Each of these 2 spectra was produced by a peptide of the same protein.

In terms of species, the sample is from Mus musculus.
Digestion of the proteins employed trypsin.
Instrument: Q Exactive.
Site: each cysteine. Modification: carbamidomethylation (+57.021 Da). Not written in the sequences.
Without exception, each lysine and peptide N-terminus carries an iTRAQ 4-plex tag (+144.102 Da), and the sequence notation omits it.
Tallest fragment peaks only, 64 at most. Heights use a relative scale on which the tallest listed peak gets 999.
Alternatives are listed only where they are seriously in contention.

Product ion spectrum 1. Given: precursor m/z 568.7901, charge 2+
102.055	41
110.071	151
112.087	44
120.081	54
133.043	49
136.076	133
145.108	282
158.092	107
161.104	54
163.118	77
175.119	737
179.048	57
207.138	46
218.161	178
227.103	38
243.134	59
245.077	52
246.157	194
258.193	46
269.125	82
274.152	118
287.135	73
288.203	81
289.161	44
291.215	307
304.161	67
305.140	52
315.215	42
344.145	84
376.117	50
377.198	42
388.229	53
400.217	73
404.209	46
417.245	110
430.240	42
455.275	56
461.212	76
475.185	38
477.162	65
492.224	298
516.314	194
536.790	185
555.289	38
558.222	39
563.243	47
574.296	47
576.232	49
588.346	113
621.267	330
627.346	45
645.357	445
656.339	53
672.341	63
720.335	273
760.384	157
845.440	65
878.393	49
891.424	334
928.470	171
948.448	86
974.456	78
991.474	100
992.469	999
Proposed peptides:
1. TMDEVIER (firm)
Ion assignments: y1 (175.119), y2 (304.161), y3 (417.245), y4 (516.314), y5 (645.357), y6 (760.384), y7 (891.424), b1 (246.157), b2 (377.198), b3 (492.224), b4 (621.267), b5 (720.335), y1-NH3 (158.092), y2-NH3 (287.135), y3-NH3 (400.217), y5-H2O (627.346), a1 (218.161), internal IE (243.134), internal DE (245.077), internal DEV (344.145), internal MDE (376.117), internal MDEV (475.185), imm. E (102.055), imm. R-NH3 (112.087), intact tag (145.108)

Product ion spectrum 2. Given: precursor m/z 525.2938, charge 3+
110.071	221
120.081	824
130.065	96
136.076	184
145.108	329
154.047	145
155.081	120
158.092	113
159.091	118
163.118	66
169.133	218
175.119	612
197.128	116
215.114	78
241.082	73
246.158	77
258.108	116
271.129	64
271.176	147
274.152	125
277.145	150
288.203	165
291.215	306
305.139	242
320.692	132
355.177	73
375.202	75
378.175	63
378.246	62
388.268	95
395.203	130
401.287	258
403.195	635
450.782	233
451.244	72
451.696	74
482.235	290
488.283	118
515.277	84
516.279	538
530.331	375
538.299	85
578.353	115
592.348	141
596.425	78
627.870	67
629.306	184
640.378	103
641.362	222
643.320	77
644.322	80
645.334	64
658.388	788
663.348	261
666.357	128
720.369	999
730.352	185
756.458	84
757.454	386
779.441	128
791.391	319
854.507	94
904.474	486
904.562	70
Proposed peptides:
1. EEIFGPVQEILR (firm)
Ion assignments: y1 (175.119), y2 (288.203), y3 (401.287), y4 (530.331), y5 (658.388), y6 (757.454), y7 (854.507), b1 (274.152), b2 (403.195), b3 (516.279), b4 (663.348), b5 (720.369), y1-NH3 (158.092), y2-NH3 (271.176), y5-H2O (640.378), y5-NH3 (641.362), y5-H2O++ (320.692), b4-H2O (645.334), a1 (246.158), a2 (375.202), a3 (488.283), internal GP (155.081), internal PV-CO (169.133), internal PV (197.128), internal QE (258.108), imm. F (120.081), intact tag (145.108)

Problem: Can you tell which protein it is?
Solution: Retinal dehydrogenase 2 (Aldh1a2, Q62148).

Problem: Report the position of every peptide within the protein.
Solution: EEIFGPVQEILR (416-427), TMDEVIER (430-437).

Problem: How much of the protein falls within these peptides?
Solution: 4% coverage, from 20 of 518 residues.